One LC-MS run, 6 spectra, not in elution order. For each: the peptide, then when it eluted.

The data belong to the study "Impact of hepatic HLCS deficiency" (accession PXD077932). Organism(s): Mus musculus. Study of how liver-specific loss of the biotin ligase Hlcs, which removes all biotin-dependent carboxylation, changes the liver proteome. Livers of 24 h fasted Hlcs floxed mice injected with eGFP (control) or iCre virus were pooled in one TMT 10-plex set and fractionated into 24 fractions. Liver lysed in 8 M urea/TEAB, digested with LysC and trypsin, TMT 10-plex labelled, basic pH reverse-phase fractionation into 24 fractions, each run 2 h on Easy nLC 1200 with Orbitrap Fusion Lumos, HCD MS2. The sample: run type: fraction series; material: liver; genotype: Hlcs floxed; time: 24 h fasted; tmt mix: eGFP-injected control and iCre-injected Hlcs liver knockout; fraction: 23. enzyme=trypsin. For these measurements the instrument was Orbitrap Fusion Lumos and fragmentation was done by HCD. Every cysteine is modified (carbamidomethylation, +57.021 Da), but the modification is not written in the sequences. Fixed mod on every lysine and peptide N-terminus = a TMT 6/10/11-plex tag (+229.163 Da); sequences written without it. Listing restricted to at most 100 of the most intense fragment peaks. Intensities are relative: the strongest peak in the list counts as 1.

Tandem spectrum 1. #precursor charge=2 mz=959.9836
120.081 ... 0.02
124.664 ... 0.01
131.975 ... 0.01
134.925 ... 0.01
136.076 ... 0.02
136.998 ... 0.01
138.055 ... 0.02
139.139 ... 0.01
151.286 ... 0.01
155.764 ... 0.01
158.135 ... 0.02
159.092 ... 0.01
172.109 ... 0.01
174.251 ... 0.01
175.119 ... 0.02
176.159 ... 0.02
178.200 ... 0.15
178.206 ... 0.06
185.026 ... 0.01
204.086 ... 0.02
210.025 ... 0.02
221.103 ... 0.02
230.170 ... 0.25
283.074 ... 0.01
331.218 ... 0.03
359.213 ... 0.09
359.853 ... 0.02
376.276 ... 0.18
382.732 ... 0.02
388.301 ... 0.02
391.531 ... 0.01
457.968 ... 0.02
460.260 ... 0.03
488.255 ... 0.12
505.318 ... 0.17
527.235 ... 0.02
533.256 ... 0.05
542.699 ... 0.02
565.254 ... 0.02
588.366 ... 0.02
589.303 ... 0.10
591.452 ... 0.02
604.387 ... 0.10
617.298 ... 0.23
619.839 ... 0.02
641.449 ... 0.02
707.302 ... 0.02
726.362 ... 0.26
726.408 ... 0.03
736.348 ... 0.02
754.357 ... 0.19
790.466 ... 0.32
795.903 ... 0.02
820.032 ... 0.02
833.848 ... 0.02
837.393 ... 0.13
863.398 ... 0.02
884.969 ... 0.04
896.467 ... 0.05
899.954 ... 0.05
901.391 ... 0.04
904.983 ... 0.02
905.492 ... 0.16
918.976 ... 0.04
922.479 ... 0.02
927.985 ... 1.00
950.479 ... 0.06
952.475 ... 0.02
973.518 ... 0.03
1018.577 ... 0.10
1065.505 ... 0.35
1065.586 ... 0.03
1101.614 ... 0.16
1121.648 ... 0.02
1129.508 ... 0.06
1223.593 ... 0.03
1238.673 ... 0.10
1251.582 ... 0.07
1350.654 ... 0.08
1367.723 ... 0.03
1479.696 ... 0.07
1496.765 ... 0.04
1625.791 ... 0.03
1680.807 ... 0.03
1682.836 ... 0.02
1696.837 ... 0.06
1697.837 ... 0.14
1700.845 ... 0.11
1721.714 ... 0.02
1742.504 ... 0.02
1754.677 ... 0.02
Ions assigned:
mz,ion
376.276,y_1
505.318,y_2
604.387,y_3
790.466,y_4
905.492,y_5
1018.577,y_6
359.213,b_1
488.255,b_2
617.298,b_3
754.357,b_4
901.391,b_5
1129.508,b_7
565.254,b_7(2+)
1101.614,y_7-CH4SO
1238.673,y_8-CH4SO
1367.723,y_9-CH4SO
1496.765,y_10-CH4SO
736.348,b_4-H2O
837.393,b_5-CH4SO
950.479,b_6-CH4SO
1065.505,b_7-CH4SO
1251.582,b_8-CH4SO
1350.654,b_9-CH4SO
1479.696,b_10-CH4SO
331.218,a_1
460.260,a_2
589.303,a_3
726.362,a_4
927.985,parent-CH4SO(2+)
159.092,W immonium
230.170,tag ion
Best candidate: EEEHM[Oxidation]IDWVEK (prob. 0.99)
Retention time: 53.1 min

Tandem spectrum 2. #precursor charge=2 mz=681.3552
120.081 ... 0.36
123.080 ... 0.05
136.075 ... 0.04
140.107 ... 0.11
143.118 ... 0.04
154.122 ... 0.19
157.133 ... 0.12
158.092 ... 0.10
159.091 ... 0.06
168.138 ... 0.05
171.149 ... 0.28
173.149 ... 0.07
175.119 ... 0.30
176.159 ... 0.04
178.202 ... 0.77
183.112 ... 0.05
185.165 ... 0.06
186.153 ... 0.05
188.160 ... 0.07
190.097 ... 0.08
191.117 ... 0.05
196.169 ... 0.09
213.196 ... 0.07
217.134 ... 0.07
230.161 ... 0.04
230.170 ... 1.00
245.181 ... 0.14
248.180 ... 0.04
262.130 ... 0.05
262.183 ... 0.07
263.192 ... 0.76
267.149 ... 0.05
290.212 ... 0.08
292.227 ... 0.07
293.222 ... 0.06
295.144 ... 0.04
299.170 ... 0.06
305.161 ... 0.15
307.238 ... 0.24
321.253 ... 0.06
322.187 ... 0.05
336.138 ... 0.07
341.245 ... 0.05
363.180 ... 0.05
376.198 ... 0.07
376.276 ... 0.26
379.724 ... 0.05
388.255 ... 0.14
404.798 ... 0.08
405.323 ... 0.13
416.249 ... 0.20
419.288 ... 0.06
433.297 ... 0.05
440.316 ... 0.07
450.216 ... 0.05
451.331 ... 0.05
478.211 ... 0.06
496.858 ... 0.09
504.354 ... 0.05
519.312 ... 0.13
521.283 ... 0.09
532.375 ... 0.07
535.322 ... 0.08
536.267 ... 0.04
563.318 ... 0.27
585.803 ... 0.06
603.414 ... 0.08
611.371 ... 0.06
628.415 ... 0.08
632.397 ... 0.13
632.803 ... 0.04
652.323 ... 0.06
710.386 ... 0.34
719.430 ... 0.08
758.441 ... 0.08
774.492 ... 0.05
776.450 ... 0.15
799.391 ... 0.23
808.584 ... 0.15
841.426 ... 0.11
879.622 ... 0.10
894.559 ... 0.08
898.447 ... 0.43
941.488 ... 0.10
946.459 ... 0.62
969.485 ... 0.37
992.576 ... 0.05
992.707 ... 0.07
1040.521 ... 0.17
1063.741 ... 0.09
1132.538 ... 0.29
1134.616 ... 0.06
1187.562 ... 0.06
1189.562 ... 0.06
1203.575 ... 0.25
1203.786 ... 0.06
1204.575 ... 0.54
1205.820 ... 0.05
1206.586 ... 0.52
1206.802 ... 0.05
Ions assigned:
mz,ion
175.119,y_1
322.187,y_2
521.283,y_5
652.323,y_6
799.391,y_7
946.459,y_8
416.249,b_1
563.318,b_2
710.386,b_3
841.426,b_4
898.447,b_5
969.485,b_6
1040.521,b_7
158.092,y_1-NH3
305.161,y_2-NH3
376.198,y_3-NH3
388.255,a_1
535.322,a_2
941.488,a_6
336.138,int FMG
120.081,F immonium
159.091,W immonium
230.170,tag ion
Best candidate: WFFMGAAFR (prob. 0.99)
Retention time: 77.8 min

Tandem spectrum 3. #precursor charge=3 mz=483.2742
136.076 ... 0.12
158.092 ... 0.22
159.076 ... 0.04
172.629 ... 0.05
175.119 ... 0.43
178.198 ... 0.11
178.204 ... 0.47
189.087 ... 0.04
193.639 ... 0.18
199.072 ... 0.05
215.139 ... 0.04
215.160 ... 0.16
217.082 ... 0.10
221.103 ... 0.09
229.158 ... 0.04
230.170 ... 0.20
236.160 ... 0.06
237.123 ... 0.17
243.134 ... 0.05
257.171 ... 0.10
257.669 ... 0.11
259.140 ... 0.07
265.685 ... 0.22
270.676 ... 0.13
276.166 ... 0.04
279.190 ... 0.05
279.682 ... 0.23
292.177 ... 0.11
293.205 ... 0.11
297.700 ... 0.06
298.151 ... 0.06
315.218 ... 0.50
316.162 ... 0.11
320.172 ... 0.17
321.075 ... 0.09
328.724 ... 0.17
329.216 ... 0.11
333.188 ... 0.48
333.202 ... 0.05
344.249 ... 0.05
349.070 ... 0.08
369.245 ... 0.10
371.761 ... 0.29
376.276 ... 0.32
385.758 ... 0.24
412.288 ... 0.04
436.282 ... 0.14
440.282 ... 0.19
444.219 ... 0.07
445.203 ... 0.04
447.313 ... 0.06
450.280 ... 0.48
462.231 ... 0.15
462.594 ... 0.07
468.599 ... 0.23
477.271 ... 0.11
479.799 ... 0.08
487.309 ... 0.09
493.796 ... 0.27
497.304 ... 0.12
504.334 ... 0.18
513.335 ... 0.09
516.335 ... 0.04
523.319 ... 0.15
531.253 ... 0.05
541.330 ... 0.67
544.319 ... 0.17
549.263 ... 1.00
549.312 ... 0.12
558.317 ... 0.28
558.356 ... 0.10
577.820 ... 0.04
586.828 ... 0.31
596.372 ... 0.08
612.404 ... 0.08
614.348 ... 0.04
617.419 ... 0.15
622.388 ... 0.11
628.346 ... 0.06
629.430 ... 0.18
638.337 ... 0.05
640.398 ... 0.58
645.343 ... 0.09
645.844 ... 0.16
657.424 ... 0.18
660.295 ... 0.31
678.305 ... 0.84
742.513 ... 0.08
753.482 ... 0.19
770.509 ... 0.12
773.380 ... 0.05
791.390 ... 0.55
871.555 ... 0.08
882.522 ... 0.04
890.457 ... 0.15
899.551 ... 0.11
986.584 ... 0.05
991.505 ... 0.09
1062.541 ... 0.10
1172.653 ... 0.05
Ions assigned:
mz,ion
175.119,y_1
276.166,y_2
333.188,y_3
462.231,y_4
549.263,y_5
678.305,y_6
791.390,y_7
890.457,y_8
991.505,y_9
1062.541,y_10
193.639,b_1(2+)
229.158,b_2(2+)
558.356,b_3
279.682,b_3(2+)
657.424,b_4
329.216,b_4(2+)
770.509,b_5
385.758,b_5(2+)
899.551,b_6
450.280,b_6(2+)
986.584,b_7
493.796,b_7(2+)
558.317,b_8(2+)
1172.653,b_9
586.828,b_9(2+)
158.092,y_1-NH3
259.140,y_2-NH3
316.162,y_3-NH3
444.219,y_4-H2O
445.203,y_4-NH3
531.253,y_5-H2O
660.295,y_6-H2O
773.380,y_7-H2O
440.282,b_2-NH3
541.330,b_3-NH3
270.676,b_3-H2O(2+)
640.398,b_4-NH3
753.482,b_5-NH3
882.522,b_6-NH3
549.312,b_8-H2O(2+)
577.820,b_9-H2O(2+)
628.346,b_10-H2O(2+)
629.430,a_4
742.513,a_5
871.555,a_6
477.271,parent-H2O(3+)
159.076,int GT
189.087,int ES-CO
199.072,int ES-H2O
215.139,int LE-CO
217.082,int ES
243.134,int LE
230.170,tag ion
Best candidate: RATVLESEGTR (prob. 0.99)
Retention time: 26.9 min

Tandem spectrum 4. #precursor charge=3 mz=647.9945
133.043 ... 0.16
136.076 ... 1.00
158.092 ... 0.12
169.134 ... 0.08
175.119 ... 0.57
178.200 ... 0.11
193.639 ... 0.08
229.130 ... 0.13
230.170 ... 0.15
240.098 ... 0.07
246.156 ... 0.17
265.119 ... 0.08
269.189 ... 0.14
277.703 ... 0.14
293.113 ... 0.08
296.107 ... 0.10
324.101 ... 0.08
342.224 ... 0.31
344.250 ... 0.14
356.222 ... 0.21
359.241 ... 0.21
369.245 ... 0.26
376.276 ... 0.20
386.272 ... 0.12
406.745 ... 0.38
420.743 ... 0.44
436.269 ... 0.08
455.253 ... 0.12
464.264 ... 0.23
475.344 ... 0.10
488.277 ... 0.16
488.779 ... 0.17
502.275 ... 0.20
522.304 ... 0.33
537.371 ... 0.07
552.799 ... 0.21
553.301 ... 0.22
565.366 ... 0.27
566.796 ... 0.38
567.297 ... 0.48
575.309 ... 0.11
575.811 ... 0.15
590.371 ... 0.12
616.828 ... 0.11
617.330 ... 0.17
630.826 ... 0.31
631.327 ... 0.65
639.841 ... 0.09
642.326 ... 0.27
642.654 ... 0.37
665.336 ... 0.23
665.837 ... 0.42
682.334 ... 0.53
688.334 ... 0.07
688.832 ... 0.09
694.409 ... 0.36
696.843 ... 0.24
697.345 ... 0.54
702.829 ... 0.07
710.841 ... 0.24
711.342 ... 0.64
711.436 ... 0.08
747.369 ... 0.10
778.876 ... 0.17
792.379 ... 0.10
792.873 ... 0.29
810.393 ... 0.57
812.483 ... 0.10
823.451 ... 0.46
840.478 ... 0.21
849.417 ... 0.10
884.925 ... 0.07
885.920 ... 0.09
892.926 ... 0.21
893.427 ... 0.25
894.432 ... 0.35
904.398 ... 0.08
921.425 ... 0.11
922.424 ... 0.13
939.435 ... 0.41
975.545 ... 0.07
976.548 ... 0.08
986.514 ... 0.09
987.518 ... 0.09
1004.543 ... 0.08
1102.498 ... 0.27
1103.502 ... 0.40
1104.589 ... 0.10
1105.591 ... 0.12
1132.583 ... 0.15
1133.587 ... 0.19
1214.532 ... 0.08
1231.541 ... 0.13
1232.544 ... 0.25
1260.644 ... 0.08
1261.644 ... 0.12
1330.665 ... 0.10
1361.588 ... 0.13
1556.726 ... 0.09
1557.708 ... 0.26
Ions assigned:
mz,ion
175.119,y_1
246.156,y_2
359.241,y_3
522.304,y_4
682.334,y_5
810.393,y_6
939.435,y_7
1102.498,y_8
1231.541,y_9
386.272,b_1
193.639,b_1(2+)
711.436,b_4
356.222,b_4(2+)
840.478,b_5
420.743,b_5(2+)
502.275,b_6(2+)
1132.583,b_7
566.796,b_7(2+)
1260.644,b_8
630.826,b_8(2+)
710.841,b_9(2+)
792.379,b_10(2+)
158.092,y_1-NH3
229.130,y_2-NH3
921.425,y_7-H2O
565.366,b_3-NH3
694.409,b_4-NH3
823.451,b_5-NH3
986.514,b_6-NH3
812.483,a_5
1104.589,a_7
642.326,parent-NH3(3+)
265.119,int EY-CO
293.113,int EY
296.107,int CY-CO
324.101,int CY
133.043,C(cam) immonium
136.076,Y immonium
230.170,tag ion
567.297,b_7(2+)+i
642.654,parent-NH3(3+)+i
987.518,b_6-NH3+i
1105.591,a_7+i
1133.587,b_7+i
1261.644,b_8+i
Best candidate: RPVEEYEQCYLAR (prob. 0.99)
Retention time: 50.0 min

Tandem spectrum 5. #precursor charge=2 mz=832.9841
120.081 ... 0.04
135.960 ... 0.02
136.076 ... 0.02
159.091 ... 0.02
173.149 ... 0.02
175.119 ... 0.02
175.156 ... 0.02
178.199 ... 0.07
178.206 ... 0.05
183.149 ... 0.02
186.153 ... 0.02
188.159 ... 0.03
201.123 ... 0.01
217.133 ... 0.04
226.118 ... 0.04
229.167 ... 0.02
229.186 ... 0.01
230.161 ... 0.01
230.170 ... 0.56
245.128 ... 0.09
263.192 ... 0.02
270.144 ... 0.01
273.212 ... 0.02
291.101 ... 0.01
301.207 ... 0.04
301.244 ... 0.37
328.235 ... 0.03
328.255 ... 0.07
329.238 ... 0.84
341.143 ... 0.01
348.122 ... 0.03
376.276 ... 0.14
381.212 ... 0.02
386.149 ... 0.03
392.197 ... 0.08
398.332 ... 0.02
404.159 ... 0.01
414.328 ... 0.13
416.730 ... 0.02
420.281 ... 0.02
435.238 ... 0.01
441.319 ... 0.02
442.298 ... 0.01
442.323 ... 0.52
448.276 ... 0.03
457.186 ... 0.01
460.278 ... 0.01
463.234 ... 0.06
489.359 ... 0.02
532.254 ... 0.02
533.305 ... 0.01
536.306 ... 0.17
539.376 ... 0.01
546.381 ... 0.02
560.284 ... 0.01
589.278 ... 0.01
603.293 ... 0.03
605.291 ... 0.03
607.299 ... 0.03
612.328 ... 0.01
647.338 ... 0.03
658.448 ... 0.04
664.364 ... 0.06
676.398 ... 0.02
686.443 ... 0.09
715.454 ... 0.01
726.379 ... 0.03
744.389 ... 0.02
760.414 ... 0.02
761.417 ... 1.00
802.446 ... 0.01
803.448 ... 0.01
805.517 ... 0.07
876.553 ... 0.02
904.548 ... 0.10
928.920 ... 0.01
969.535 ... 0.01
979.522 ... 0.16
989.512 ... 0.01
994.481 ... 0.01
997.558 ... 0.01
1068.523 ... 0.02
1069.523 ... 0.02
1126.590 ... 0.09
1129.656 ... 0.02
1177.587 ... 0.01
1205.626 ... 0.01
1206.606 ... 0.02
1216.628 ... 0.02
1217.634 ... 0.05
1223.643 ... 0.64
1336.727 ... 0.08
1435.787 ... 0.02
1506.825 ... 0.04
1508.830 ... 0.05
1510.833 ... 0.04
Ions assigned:
mz,ion
376.276,y_1
536.306,y_2
664.364,y_3
761.417,y_4
416.730,y_5(2+)
979.522,y_6
1126.590,y_7
1223.643,y_8
612.328,y_8(2+)
1336.727,y_9
329.238,b_1
442.323,b_2
539.376,b_3
686.443,b_4
904.548,b_6
1129.656,b_8
647.338,y_3-NH3
744.389,y_4-NH3
1206.606,y_8-NH3
301.244,a_1
414.328,a_2
658.448,a_4
876.553,a_6
217.133,int PF-CO
226.118,int PQ
245.128,int PF
386.149,int PQC
392.197,int PFF
457.186,int APQC
463.234,int PFFA
560.284,int PFFAP
120.081,F immonium
230.170,tag ion
Best candidate: VIPFFAPQCK (prob. 0.99)
Retention time: 69.2 min

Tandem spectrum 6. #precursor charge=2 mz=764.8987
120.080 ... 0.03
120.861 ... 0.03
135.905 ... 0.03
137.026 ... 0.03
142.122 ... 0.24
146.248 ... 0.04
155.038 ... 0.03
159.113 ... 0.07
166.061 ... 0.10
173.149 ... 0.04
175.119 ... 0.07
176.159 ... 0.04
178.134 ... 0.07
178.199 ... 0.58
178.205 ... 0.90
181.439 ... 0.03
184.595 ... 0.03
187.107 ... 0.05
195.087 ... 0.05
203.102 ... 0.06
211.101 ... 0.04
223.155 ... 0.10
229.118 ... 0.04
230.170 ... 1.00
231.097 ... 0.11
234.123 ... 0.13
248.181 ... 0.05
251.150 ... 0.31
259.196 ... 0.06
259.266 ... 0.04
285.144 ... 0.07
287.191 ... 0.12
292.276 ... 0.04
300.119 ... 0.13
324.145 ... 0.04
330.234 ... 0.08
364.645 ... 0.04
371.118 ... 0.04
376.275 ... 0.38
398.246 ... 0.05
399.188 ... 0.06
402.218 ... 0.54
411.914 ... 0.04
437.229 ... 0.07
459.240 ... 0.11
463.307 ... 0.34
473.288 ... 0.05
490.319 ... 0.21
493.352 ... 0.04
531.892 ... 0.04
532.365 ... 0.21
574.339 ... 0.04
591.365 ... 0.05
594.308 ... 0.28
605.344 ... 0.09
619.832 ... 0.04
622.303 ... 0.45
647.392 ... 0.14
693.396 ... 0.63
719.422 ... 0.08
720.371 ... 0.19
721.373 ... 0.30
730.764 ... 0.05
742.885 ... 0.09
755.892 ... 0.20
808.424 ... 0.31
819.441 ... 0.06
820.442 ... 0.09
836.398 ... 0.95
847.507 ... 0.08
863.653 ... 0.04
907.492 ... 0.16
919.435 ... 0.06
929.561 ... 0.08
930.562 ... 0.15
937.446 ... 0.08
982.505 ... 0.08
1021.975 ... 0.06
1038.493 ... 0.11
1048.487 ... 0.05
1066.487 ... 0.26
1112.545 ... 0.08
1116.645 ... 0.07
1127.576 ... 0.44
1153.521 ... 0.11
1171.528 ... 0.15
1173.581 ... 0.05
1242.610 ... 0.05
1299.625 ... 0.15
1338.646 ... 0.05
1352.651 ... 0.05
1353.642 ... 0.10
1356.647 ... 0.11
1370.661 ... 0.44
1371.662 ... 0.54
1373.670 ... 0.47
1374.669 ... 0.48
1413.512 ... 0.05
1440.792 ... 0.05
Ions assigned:
mz,ion
376.275,y_1
463.307,y_2
693.396,y_4
808.424,y_5
907.492,y_6
1127.576,y_8
1242.610,y_9
287.191,b_1
402.218,b_2
459.240,b_3
622.303,b_4
721.373,b_5
836.398,b_6
937.446,b_7
1066.487,b_8
1153.521,b_9
574.339,y_3-H2O
919.435,b_7-H2O
1048.487,b_8-H2O
259.196,a_1
594.308,a_4
1038.493,a_8
755.892,parent-H2O(2+)
230.170,tag ion
Best candidate: GDGYVDTESK (prob. 0.99)
Retention time: 36.4 min